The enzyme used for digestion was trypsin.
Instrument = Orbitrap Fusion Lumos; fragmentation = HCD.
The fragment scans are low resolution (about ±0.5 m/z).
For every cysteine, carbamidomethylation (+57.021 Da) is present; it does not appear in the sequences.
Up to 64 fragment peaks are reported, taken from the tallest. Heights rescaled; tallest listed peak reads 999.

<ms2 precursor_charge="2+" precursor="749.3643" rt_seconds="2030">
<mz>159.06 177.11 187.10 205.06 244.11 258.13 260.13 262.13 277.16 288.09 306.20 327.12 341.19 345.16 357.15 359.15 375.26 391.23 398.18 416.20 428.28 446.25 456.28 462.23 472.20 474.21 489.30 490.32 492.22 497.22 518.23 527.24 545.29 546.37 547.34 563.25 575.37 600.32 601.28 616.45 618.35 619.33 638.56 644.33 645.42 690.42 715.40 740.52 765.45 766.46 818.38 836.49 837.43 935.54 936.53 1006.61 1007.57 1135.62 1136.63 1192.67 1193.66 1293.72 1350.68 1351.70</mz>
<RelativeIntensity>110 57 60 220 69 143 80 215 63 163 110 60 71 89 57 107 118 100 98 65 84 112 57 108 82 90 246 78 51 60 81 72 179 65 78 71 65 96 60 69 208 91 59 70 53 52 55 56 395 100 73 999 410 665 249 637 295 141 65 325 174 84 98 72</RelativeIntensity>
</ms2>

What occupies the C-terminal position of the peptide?
K = lysine.

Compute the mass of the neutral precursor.
The m/z less the proton mass (1.00728), all multiplied by 2, is 1496.714 Da.

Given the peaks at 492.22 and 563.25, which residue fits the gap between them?
The spacing of 71.03 matches alanine (A), whose residue mass is 71.04.

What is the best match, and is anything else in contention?
FGTGEAVAFENIDK
Confidence: 0.99

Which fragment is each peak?
262.13 y2
375.26 y3
489.30 y4
618.35 y5
765.45 y6
836.49 y7
935.54 y8
1006.61 y9
1135.62 y10
1192.67 y11
1293.72 y12
1350.68 y13
205.06 b2
306.20 b3
492.22 b5
563.25 b6
1351.70 b13
244.11 y2-18
472.20 y4-17
600.32 y5-18
818.38 y7-18
187.10 b2-18
288.09 b3-18
345.16 b4-18
474.21 b5-18
545.29 b6-18
644.33 b7-18
715.40 b8-18
177.11 a2
740.52 precursor-18(2+)
490.32 y4 M+1
546.37 b6-18 M+1
619.33 y5 M+1
766.46 y6 M+1
837.43 y7 M+1
936.53 y8 M+1
1007.57 y9 M+1
1136.63 y10 M+1
1193.66 y11 M+1